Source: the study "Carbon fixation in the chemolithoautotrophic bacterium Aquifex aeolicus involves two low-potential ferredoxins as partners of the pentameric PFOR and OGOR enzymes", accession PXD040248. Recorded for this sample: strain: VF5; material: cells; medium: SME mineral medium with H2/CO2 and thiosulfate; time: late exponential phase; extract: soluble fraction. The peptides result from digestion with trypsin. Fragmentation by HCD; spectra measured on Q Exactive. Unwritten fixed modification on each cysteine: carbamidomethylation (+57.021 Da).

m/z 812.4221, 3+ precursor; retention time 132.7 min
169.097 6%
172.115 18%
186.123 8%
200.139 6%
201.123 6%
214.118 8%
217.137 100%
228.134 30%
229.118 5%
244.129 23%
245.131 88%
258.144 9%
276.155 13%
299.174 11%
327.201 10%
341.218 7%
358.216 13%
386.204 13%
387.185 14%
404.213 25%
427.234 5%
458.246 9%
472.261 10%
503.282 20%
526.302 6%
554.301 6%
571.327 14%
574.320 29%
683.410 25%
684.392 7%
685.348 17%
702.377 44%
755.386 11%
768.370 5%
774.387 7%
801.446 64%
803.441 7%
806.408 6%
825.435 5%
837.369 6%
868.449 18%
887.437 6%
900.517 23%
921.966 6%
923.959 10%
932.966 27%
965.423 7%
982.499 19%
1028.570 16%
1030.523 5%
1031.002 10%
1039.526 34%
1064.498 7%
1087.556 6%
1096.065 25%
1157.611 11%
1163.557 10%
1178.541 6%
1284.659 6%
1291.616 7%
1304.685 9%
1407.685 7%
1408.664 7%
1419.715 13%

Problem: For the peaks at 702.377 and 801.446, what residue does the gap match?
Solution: Subtraction gives 99.069, which matches the residue mass of valine (V) (99.068).

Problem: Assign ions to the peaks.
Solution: 276.155 y2, 404.213 y3, 503.282 y4, 574.320 y5, 702.377 y6, 801.446 y7, 900.517 y8, 1028.570 y9, 1157.611 y10, 1304.685 y11, 1419.715 y12, 868.449 y15^2+, 932.966 y16^2+, 982.499 y17^2+, 1039.526 y18^2+, 1096.065 y19^2+, 245.131 b2, 358.216 b3, 472.261 b4, 571.327 b5, 1407.685 b12, 768.370 b13^2+, 258.144 y2-H2O, 386.204 y3-H2O, 387.185 y3-NH3, 685.348 y6-NH3, 923.959 y16-H2O^2+, 1030.523 y18-H2O^2+, 1031.002 y18-NH3^2+, 1087.556 y19-NH3^2+, 554.301 b5-NH3, 217.137 a2, 806.408 p-H2O^3+, 186.123 int NV-CO, 200.139 int IN-CO, 201.123 int VE-CO, 214.118 int NV, 228.134 int IN, 229.118 int VE, 244.129 int KD, 299.174 int VQA, 327.201 int INV, 341.218 int LIN

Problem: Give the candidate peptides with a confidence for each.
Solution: {"MLINVESTKDFEQVVQAVQEK": "secure"}

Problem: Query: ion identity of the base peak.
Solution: The ion a2 accounts for m/z 217.137: the first 2 residues (ML), charge 1+, minus CO.

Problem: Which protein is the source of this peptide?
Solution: DUF302 domain-containing protein (aq_598, O66857), residues 4 to 24.